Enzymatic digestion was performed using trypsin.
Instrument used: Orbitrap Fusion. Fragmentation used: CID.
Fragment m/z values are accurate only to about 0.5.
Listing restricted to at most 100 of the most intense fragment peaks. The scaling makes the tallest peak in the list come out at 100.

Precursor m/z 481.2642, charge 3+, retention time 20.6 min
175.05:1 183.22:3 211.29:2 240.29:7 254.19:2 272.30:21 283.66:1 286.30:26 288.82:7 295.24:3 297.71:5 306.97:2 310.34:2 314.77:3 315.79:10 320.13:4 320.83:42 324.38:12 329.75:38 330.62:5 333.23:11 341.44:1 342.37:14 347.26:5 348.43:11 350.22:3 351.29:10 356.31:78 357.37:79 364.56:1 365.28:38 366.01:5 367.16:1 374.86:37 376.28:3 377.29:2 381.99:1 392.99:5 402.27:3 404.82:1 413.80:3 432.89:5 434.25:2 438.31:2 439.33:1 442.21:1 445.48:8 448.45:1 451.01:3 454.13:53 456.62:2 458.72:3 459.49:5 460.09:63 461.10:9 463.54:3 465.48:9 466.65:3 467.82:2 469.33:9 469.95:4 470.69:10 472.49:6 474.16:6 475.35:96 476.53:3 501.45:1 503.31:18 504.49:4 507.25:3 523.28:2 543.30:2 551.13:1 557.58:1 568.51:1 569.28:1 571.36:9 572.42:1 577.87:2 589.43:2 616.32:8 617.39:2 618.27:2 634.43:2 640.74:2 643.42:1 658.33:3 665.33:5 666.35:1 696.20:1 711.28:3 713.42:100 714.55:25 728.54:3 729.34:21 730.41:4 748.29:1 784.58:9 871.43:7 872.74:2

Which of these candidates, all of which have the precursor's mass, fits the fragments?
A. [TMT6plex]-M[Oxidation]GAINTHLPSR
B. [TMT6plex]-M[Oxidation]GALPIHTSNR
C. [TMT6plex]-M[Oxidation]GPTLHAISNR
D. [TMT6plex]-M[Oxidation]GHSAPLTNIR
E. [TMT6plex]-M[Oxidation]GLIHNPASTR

D. b and y ions that find a matching peak: 8 for A, 10 for B, 9 for C, 21 for D and 7 for E.

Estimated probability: 0.99
Assigned peaks: {"713.42": "y6", "475.35": "parent-H2O 3+", "357.37": "y6 2+", "356.31": "b5-H2O 2+ or y10 3+", "365.28": "b5 2+", "329.75": "b4 2+", "286.30": "b3 2+", "714.55": "y6 iso1", "729.34": "b5", "503.31": "y4", "348.43": "y6-H2O 2+", "470.69": "b7 2+", "784.58": "y7", "571.36": "b3", "616.32": "y5", "871.43": "y8", "730.41": "b5 iso1", "504.49": "y4 iso1", "658.33": "b4", "413.80": "b6 2+", "402.27": "y3", "634.43": "b10 2+", "577.87": "b9 2+", "617.39": "y5 iso1", "434.25": "b2", "572.42": "b3 iso1"}